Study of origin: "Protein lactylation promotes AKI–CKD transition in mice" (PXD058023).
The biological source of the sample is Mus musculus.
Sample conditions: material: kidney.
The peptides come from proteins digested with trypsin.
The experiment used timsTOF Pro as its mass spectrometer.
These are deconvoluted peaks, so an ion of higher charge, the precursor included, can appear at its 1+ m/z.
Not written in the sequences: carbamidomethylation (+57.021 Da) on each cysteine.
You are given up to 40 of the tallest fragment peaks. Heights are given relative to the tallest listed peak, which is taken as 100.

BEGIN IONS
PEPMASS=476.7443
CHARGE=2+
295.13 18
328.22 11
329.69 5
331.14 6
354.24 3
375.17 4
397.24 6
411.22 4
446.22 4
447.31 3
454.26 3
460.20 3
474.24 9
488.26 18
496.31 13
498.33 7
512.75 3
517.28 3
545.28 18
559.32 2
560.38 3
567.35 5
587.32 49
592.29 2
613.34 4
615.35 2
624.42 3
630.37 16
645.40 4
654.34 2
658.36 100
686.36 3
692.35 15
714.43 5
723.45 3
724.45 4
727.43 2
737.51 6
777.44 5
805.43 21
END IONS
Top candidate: IK(hib)CVAFE
Match confidence: 0.60
Observed mass: 951.474 Da
Fragment annotation:
295.13 → y2
328.22 → b2
329.69 → b5^2+
331.14 → int(CVA)
375.17 → int(K(hib)C)
474.24 → int(K(hib)CV)
488.26 → b3
545.28 → int(K(hib)CVA)
587.32 → b4
630.37 → a5
658.36 → b5
777.44 → a6
805.43 → b6